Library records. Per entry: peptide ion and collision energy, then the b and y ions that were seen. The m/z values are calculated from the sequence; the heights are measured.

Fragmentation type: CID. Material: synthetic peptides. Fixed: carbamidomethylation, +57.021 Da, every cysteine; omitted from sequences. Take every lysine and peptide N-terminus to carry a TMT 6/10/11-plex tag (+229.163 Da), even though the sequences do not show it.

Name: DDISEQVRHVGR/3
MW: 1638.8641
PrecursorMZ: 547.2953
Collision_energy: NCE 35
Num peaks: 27
175.1190 122 y1
232.1404 85 y2
234.6375 61 y4^2+
312.6881 24 y5^2+
331.2088 110 y3
345.1971 171 b1
362.2223 61 y6^2+
426.2516 877 y7^2+
460.2241 975 b2
468.2677 402 y4
490.7729 61 y8^2+
534.2889 49 y9^2+
573.3082 268 b3
586.8091 402 b8^2+
590.8309 840 y10^2+
624.3688 37 y5
648.3444 487 y11^2+
655.3386 280 b9^2+
660.3402 146 b4
704.8727 219 b10^2+
723.4373 24 y6
733.3835 999 b11^2+
789.3828 366 b5
851.4958 24 y7
917.4413 134 b6
1016.5098 73 b7
1172.6108 12 b8

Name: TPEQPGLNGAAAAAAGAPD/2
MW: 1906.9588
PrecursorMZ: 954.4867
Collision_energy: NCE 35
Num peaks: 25
331.2179 34 b1
359.1561 17 y4
430.1932 17 y5
501.2303 17 y6
557.3132 52 b3
572.2675 34 y7
643.3046 17 y8
685.3718 138 b4
714.3417 34 y9
782.4246 34 b5
839.4460 999 b6
842.4003 69 y11
1066.5730 34 b8
1126.5487 52 y14
1194.6316 34 b10
1223.6014 69 y15
1265.6687 69 b11
1336.7058 52 b12
1351.6600 52 y16
1407.7429 69 b13
1478.7800 52 b14
1549.8171 34 b15
1577.7554 34 y18
1606.8386 52 b16
1677.8757 103 b17

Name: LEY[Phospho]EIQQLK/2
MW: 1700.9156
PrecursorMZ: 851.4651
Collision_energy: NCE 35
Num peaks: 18
343.2543 300 b1
373.2421 10 y4^2+
376.2757 999 y1
472.2969 430 b2
489.3598 659 y2
494.3055 40 y6^2+
617.4184 579 y3
715.3265 230 b3
745.4769 519 y4
844.3691 290 b4
858.5610 280 y5
957.4532 619 b5
987.6036 310 y6
1085.5117 679 b6
1213.5703 689 b7
1230.6333 470 y7
1326.6544 789 b8
1359.6759 140 y8

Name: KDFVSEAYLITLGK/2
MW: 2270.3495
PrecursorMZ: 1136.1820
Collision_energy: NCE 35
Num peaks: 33
376.2757 170 y1
433.2972 400 y2
546.3813 290 y3
587.4281 270 b1
618.8737 390 y9^2+
647.4290 779 y4
699.8871 619 b8^2+
702.4550 999 b2
756.4291 539 b9^2+
760.5130 340 y5
785.4581 30 y12^2+
812.9712 190 b10^2+
849.5234 310 b3
863.4950 90 b11^2+
873.5970 290 y6
920.0370 40 b12^2+
948.5919 450 b4
1035.6239 200 b5
1036.6604 380 y7
1107.6975 480 y8
1164.6665 400 b6
1235.7036 350 b7
1236.7401 220 y9
1323.7721 410 y10
1398.7670 440 b8
1422.8406 160 y11
1511.8510 529 b9
1569.9089 569 y12
1624.9351 589 b10
1684.9359 250 y13
1725.9828 120 b11
1839.0668 50 b12
1896.0883 100 b13

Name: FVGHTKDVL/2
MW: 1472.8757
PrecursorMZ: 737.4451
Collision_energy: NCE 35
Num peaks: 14
377.2386 90 b1
476.3070 70 b2
533.3285 40 b3
549.3295 20 y8^2+
564.8502 60 b6^2+
622.3636 999 b7^2+
670.3874 40 b4
671.8978 330 b8^2+
703.4551 40 y4
771.4351 20 b5
804.5028 60 y5
941.5618 40 y6
998.5832 130 y7
1097.6516 90 y8